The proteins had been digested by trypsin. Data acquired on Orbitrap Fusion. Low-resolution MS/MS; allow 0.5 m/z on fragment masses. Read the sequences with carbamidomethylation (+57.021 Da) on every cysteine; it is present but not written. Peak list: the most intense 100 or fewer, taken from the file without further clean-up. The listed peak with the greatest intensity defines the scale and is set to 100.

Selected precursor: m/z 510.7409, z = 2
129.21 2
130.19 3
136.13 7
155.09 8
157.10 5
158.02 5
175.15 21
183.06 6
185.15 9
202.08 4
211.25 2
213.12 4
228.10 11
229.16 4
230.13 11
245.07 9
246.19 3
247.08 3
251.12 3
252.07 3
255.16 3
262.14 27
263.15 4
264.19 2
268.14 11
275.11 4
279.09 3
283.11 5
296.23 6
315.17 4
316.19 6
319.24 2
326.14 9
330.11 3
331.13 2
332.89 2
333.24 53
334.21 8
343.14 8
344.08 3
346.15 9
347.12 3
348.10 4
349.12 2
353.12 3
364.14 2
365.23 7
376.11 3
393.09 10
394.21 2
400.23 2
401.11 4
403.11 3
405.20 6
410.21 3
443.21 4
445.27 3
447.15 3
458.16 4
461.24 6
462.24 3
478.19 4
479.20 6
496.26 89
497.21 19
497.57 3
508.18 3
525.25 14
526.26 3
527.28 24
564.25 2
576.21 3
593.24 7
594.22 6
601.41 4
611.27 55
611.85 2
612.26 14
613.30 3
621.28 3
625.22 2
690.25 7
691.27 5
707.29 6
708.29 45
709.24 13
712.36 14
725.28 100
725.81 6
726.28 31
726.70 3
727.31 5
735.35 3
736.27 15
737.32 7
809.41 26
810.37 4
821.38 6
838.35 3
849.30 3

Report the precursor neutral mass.
1019.467 Da, calculated as (m/z − 1.00728) × 2.

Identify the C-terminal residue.
Arginine, i.e. R.

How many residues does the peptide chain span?
9 amino acid residues.

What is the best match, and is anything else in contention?
(-17.03)-QAINDYASR (confidence 99%)

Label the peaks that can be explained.
y6 = 725.28; y4 = 496.26; y5 = 611.27; y3 = 333.24; y6-NH3 = 708.29; y2 = 262.14; y1 = 175.15; y4 M+1 = 497.21; b5 = 525.25; y6-NH3 M+1 = 709.24; a3 = 268.14; b4-NH3 = 393.09; y2-NH3 = 245.07; a2 = 155.09; y5-H2O = 593.24; immonium Y = 136.13; y4-NH3 = 479.20; y6-H2O = 707.29; b2 = 183.06; y3-NH3 = 316.19; y7-NH3 = 821.38; b3 = 296.23; y1-H2O = 157.10; y3-H2O = 315.17; b5-NH3 = 508.18; b5 M+1 = 526.26; y7 = 838.35; b3-NH3 = 279.09; b4 = 410.21; b4-NH3 M+1 = 394.21

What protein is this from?
Photosystem II lipoprotein Psb27 (psb27, Q114S4), residues 65 to 73.

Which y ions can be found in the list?
y1, y2, y3, y4, y5, y6 and y7.

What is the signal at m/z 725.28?
m/z 725.28 is y6: the last 6 residues (NDYASR), charge 1+.